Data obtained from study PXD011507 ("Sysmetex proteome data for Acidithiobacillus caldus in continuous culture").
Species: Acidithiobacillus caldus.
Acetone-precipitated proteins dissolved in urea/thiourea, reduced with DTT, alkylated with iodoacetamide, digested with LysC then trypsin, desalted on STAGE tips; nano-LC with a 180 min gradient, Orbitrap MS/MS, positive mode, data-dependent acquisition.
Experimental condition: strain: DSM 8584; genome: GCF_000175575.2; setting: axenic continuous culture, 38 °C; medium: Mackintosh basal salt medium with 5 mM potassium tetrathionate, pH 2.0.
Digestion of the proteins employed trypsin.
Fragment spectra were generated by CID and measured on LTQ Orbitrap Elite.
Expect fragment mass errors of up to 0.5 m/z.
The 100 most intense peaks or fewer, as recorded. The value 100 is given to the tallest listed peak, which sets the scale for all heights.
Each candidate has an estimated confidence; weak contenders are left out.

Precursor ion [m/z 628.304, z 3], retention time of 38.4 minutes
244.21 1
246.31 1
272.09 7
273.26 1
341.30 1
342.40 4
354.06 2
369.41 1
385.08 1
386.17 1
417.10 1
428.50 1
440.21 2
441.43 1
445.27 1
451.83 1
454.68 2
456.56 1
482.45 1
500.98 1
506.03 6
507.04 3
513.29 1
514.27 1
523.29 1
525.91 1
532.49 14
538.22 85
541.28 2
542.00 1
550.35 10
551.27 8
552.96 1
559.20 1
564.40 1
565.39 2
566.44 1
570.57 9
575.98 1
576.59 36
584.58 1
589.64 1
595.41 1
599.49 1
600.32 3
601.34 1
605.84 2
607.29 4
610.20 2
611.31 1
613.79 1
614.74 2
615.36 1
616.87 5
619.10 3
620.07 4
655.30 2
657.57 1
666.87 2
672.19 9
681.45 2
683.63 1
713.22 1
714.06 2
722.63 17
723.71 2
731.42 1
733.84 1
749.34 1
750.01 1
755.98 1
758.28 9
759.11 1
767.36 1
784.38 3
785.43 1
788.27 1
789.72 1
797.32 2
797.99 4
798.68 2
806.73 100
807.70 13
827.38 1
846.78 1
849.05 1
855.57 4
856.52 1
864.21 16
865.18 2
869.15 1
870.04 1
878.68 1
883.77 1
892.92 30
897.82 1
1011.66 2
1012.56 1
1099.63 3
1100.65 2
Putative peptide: VGDPATNEPFGDTHANLK
Match confidence: 0.99
Also possible: -
Theoretical neutral mass: 1881.8857 Da; Explained intensity: 63%; Cleavages seen: 7 of 17; Protein's organism: Acidithiobacillus caldus; Precursor neutral mass: 1881.890 Da
Interpreted peaks: 272.09 b3, 342.40 y6 2+, 538.22 y15 3+, 541.28 b6, 550.35 y10 2+, 565.39 y5-NH3, 566.44 y5-NH3 13C, 576.59 y16 3+, 605.84 y11-H2O 2+, 672.19 y12 2+, 722.63 y13 2+, 758.28 y14 2+, 784.38 b8, 785.43 b8 13C, 806.73 y15 2+, 864.21 y16 2+, 1099.63 y10, 1100.65 y10 13C